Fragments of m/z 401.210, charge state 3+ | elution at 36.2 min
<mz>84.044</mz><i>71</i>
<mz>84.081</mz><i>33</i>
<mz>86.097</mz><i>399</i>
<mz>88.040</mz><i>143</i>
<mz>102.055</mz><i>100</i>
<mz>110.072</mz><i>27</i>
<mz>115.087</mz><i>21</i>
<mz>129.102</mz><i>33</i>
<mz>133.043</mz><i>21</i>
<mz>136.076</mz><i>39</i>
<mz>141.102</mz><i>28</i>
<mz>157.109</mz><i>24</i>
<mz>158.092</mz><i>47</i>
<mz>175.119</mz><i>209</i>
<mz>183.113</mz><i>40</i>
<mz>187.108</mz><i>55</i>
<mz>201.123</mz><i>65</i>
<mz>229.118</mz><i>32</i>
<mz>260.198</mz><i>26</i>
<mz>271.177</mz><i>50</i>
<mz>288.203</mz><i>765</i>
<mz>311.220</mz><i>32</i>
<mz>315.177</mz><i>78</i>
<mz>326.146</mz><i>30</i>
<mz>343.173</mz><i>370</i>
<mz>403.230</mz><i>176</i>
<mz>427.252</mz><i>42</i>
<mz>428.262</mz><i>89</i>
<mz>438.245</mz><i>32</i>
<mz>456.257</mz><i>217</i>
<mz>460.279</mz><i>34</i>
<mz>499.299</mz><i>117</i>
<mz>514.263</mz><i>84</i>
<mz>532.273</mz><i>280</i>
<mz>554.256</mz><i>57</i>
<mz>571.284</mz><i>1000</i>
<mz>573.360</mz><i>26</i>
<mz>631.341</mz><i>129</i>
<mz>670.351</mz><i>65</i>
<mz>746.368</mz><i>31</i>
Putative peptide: RGEIDVEDLR
Conf.: firm
Chemical formula: C49H84N16O19; Backbone bonds with an ion: 7 of 9; Precursor neutral mass: 1200.608 Da; Order not shown by the fragments: R1-E3
Fragment matches:
  175.119 y1
  288.203 y2
  403.230 y3
  532.273 y4
  631.341 y5
  746.368 y6
  343.173 b3
  456.257 b4
  571.284 b5
  670.351 b6
  157.109 y1-H2O
  158.092 y1-NH3
  271.177 y2-NH3
  514.263 y4-H2O
  326.146 b3-NH3
  438.245 b4-H2O
  554.256 b5-NH3
  315.177 a3
  428.262 a4
  201.123 internal ID-CO
  229.118 internal ID
  84.044 immonium E-H2O
  86.097 immonium L/I
  88.040 immonium D
  102.055 immonium E

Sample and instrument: The biological source of the sample is Schistosoma mansoni. Recorded for this sample: material: esophageal fragment; time: adult, 45 days after mouse infection. Enzymatic digestion was performed using trypsin.